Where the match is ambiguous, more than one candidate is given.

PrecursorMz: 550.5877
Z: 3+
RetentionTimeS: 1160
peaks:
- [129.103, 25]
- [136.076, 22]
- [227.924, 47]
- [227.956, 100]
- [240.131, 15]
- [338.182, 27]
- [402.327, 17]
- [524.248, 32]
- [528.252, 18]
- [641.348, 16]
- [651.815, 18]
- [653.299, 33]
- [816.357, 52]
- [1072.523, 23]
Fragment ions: immonium Y at 136.076; y(2) at 338.182; y(4) at 524.248; y(8)-NH3++ at 528.252; y(10)++ at 651.815; y(5) at 653.299; y(6) at 816.357; y(8) at 1072.523
Sequence: M[Oxidation]TVTEQKYEGEYR - strong
Chemical formula: C70H108N18O26S | Monoisotopic mass: 1648.7403 Da | Precursor error: +0.6 ppm | Intensity explained: 51% | Bond coverage: 6 of 12 | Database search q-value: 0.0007 | Precursor neutral mass: 1648.741 Da | Residues the ladder does not order: M1-V3, T4-E5, Q6-K7, G10-E11, Y12-R13

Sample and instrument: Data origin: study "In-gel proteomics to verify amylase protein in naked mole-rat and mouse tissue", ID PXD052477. The study covers Mus musculus and Heterocephalus glaber. The sample: extract: in-gel tryptic digest. Peptides were produced with trypsin as the protease. Note that the data were acquired on Orbitrap Exploris 480 with HCD fragmentation.